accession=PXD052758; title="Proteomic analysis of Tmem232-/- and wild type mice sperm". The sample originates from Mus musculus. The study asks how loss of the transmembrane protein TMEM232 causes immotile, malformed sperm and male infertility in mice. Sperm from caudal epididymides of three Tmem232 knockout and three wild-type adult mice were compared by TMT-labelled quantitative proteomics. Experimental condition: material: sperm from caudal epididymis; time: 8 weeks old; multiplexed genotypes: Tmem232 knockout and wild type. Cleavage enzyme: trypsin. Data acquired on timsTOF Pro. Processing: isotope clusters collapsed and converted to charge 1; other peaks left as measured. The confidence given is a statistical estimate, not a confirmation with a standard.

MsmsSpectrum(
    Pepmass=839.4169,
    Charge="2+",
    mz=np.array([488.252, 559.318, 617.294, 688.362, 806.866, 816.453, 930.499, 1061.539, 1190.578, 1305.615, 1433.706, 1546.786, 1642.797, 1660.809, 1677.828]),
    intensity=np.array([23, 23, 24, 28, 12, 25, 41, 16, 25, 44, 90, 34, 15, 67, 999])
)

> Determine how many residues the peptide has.
It has 14 residues.

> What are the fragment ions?
559.318 = y5 | 688.362 = y6 +E | 816.453 = y7 +K | 930.499 = y8 +N | 1061.539 = y9 +M | 1190.578 = y10 +E | 1305.615 = y11 +D | 1433.706 = y12 +K | 1546.786 = y13 +L | 488.252 = b4 | 617.294 = b5 +E | 1677.828 = p

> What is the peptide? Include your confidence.
MLKDEMNKEIEAAR [0.99]